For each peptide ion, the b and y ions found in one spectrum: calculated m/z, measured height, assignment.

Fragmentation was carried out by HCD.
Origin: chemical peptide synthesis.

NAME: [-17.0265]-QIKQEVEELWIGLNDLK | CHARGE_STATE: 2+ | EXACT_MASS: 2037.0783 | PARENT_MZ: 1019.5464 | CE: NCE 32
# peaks
pic 147.1128 intensité 200 <y1>
pic 260.1969 intensité 350 <y2>
pic 353.2183 intensité 160 <b3>
pic 375.2238 intensité 120 <y3>
pic 481.2769 intensité 360 <b4>
pic 489.2667 intensité 300 <y4>
pic 602.3508 intensité 140 <y5>
pic 610.3195 intensité 240 <b5>
pic 659.3723 intensité 999 <y6>
pic 665.3561 intensité 30 <y11^2>
pic 709.3879 intensité 90 <b6>
pic 772.4564 intensité 380 <y7>
pic 838.4305 intensité 80 <b7>
pic 907.4883 intensité 50 <y15^2>
pic 958.5356 intensité 370 <y8>
pic 967.4731 intensité 70 <b8>
pic 1071.6198 intensité 130 <y9>
pic 1080.5571 intensité 90 <b9>
pic 1200.6624 intensité 120 <y10>
pic 1266.6365 intensité 50 <b10>
pic 1329.7048 intensité 240 <y11>
pic 1428.7733 intensité 150 <y12>
pic 1557.8159 intensité 90 <y13>
$$$$

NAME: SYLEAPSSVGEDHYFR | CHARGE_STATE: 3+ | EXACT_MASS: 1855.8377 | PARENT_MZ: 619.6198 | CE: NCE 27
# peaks
pic 175.1190 intensité 20 <y1>
pic 251.1026 intensité 400 <b2>
pic 322.1874 intensité 30 <y2>
pic 364.1867 intensité 100 <b3>
pic 485.2507 intensité 30 <y3>
pic 493.2293 intensité 40 <b4>
pic 511.7382 intensité 10 <y8^2>
pic 555.2542 intensité 50 <y9^2>
pic 564.2664 intensité 20 <b5>
pic 598.7702 intensité 60 <y10^2>
pic 622.3096 intensité 60 <y4>
pic 647.2966 intensité 999 <y11^2>
pic 682.8151 intensité 509 <y12^2>
pic 737.3365 intensité 30 <y5>
pic 747.3364 intensité 210 <y13^2>
pic 748.3512 intensité 80 <b7>
pic 803.8784 intensité 230 <y14^2>
pic 866.3792 intensité 20 <y6>
pic 923.4006 intensité 160 <y7>
pic 1022.4690 intensité 40 <y8>
pic 1109.5011 intensité 40 <y9>
pic 1196.5331 intensité 30 <y10>
pic 1293.5858 intensité 40 <y11>
$$$$

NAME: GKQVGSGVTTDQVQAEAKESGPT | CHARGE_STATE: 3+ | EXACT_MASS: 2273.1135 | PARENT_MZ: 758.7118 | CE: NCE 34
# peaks
pic 120.0655 intensité 30 <y1>
pic 186.1237 intensité 450 <b2>
pic 217.1183 intensité 999 <y2>
pic 274.1397 intensité 200 <y3>
pic 314.1823 intensité 340 <b3>
pic 345.1768 intensité 90 <y7^2>
pic 361.1718 intensité 110 <y4>
pic 407.7245 intensité 40 <b9^2>
pic 413.2507 intensité 450 <b4>
pic 470.2722 intensité 100 <b5>
pic 490.2144 intensité 60 <y5>
pic 509.2460 intensité 50 <y10^2>
pic 515.7618 intensité 100 <b11^2>
pic 557.3042 intensité 230 <b6>
pic 579.7911 intensité 90 <b12^2>
pic 614.3256 intensité 190 <b7>
pic 618.3093 intensité 579 <y6>
pic 629.3253 intensité 90 <b13^2>
pic 689.3464 intensité 629 <y7>
pic 713.3940 intensité 430 <b8>
pic 814.4418 intensité 190 <b9>
pic 818.3890 intensité 589 <y8>
pic 889.4261 intensité 799 <y9>
pic 915.4894 intensité 90 <b10>
pic 1017.4847 intensité 300 <y10>
pic 1030.5164 intensité 270 <b11>
pic 1116.5531 intensité 100 <y11>
pic 1158.5750 intensité 370 <b12>
pic 1257.6433 intensité 150 <b13>
$$$$

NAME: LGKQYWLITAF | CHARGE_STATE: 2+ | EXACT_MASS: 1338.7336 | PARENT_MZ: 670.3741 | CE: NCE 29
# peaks
pic 166.0863 intensité 999 <y1>
pic 237.1234 intensité 979 <y2>
pic 338.1711 intensité 609 <y3>
pic 388.7081 intensité 210 <b6^2>
pic 445.2502 intensité 569 <b7^2>
pic 501.7922 intensité 190 <b8^2>
pic 552.3160 intensité 280 <b9^2>
pic 587.8346 intensité 280 <b10^2>
pic 590.3297 intensité 190 <b5>
pic 776.4090 intensité 679 <b6>
pic 889.4930 intensité 849 <b7>
pic 1002.5771 intensité 929 <b8>
pic 1103.6248 intensité 300 <b9>
$$$$

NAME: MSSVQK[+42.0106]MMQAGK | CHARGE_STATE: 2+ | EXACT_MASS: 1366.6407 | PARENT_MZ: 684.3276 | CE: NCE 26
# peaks
pic 147.1128 intensité 559 <y1>
pic 204.1343 intensité 370 <y2>
pic 219.0798 intensité 270 <b2>
pic 275.1714 intensité 729 <y3>
pic 306.1118 intensité 100 <b3>
pic 333.1591 intensité 160 <y6^2>
pic 403.2299 intensité 240 <y4>
pic 405.1802 intensité 110 <b4>
pic 482.2411 intensité 330 <y8^2>
pic 531.7754 intensité 210 <y9^2>
pic 533.2388 intensité 90 <b5>
pic 534.2704 intensité 380 <y5>
pic 575.2914 intensité 500 <y10^2>
pic 618.8074 intensité 170 <y11^2>
pic 665.3109 intensité 619 <y6>
pic 703.3444 intensité 100 <b6>
pic 834.3848 intensité 50 <b7>
pic 835.4164 intensité 829 <y7>
pic 963.4750 intensité 999 <y8>
pic 965.4253 intensité 40 <b8>
pic 1062.5435 intensité 230 <y9>
pic 1149.5754 intensité 679 <y10>
pic 1164.5210 intensité 100 <b10>
pic 1236.6075 intensité 240 <y11>
$$$$

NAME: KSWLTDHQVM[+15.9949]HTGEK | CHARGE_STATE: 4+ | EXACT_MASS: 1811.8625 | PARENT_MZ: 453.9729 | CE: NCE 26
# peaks
pic 147.1128 intensité 263 <y1>
pic 333.1768 intensité 263 <y3>
pic 361.5064 intensité 263 <y9^3>
pic 409.1973 intensité 105 <y7^2>
pic 434.2245 intensité 894 <y4>
pic 434.7192 intensité 158 <b7^2>
pic 460.5557 intensité 105 <b11^3>
pic 471.2260 intensité 105 <y12^3>
pic 473.2266 intensité 105 <y8^2>
pic 494.2383 intensité 105 <b12^3>
pic 498.7485 intensité 105 <b8^2>
pic 515.2977 intensité 53 <b4>
pic 533.2524 intensité 158 <y13^3>
pic 541.7560 intensité 263 <y9^2>
pic 548.2827 intensité 158 <b9^2>
pic 556.2596 intensité 473 <b14^3>
pic 562.2631 intensité 736 <y14^3>
pic 571.2834 intensité 210 <y5>
pic 599.2695 intensité 158 <y10^2>
pic 616.3453 intensité 53 <b5>
pic 621.8004 intensité 105 <b10^2>
pic 649.7933 intensité 526 <y11^2>
pic 690.3299 intensité 53 <b11^2>
pic 706.3354 intensité 999 <y12^2>
pic 718.3188 intensité 53 <y6>
pic 731.3723 intensité 158 <b6>
$$$$

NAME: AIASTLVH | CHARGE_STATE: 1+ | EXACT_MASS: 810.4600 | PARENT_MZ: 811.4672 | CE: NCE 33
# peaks
pic 156.0768 intensité 999 <y1>
pic 185.1284 intensité 250 <b2>
pic 255.1452 intensité 609 <y2>
pic 256.1656 intensité 260 <b3>
pic 343.1976 intensité 100 <b4>
pic 368.2292 intensité 190 <y3>
pic 444.2453 intensité 380 <b5>
pic 469.2769 intensité 100 <y4>
pic 556.3090 intensité 100 <y5>
pic 557.3293 intensité 230 <b6>
pic 627.3461 intensité 90 <y6>
pic 656.3978 intensité 70 <b7>
$$$$

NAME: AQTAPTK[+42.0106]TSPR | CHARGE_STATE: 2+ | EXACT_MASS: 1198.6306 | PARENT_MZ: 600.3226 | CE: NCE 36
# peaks
pic 175.1190 intensité 10 <y1>
pic 200.1030 intensité 260 <b2>
pic 272.1717 intensité 40 <y2>
pic 301.1506 intensité 120 <b3>
pic 359.2037 intensité 40 <y3>
pic 414.7323 intensité 240 <y7^2>
pic 450.2509 intensité 20 <y8^2>
pic 460.2514 intensité 70 <y4>
pic 630.3569 intensité 50 <y5>
pic 731.4046 intensité 90 <y6>
pic 828.4574 intensité 999 <y7>
pic 899.4945 intensité 230 <y8>
pic 1000.5422 intensité 440 <y9>
$$$$

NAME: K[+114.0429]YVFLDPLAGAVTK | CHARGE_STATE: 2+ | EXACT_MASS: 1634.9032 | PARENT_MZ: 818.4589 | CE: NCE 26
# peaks
pic 147.1128 intensité 50 <y1>
pic 248.1605 intensité 90 <y2>
pic 347.2289 intensité 50 <y3>
pic 406.2085 intensité 380 <b2>
pic 475.2875 intensité 90 <y5>
pic 505.2769 intensité 779 <b3>
pic 546.3246 intensité 60 <y6>
pic 609.8295 intensité 60 <b10^2>
pic 645.3481 intensité 30 <b11^2>
pic 652.3453 intensité 200 <b4>
pic 756.4614 intensité 619 <y8>
pic 765.4294 intensité 260 <b5>
pic 871.4883 intensité 440 <y9>
pic 880.4564 intensité 260 <b6>
pic 984.5724 intensité 330 <y10>
pic 1090.5931 intensité 30 <b8>
pic 1131.6409 intensité 999 <y11>
pic 1161.6302 intensité 60 <b9>
pic 1230.7092 intensité 759 <y12>
pic 1289.6888 intensité 40 <b11>
pic 1388.7572 intensité 60 <b12>
pic 1393.7726 intensité 100 <y13>
$$$$